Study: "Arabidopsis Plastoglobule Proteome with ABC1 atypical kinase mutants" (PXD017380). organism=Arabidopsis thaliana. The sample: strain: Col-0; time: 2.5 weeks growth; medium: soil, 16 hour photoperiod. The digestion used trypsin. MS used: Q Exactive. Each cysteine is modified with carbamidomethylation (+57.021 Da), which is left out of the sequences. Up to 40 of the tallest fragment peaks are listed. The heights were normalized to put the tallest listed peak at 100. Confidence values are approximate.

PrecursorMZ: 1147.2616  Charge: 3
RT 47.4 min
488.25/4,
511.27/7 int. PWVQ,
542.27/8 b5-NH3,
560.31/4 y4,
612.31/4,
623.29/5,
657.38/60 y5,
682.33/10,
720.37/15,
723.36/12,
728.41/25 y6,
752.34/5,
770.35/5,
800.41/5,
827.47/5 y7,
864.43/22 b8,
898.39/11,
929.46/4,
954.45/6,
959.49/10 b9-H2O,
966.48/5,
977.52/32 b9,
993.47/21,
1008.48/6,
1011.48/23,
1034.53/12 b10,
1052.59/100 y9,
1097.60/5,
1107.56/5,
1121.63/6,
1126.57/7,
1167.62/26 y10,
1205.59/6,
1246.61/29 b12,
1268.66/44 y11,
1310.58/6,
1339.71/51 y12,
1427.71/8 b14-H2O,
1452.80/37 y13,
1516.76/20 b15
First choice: QLAVM(ox)SAFLGPDQAATEQLLATDPQVAPWVQK
Conf.: high
PTMs: oxidation on M5
Error: +4.0 ppm
Share of listed intensity explained: 74%
Cleavages seen: 14 of 31
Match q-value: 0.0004
Residues the ladder does not order: Q1-F8, P11-D12, Q13-A15, T16-L19, P24-Q25, W29-K32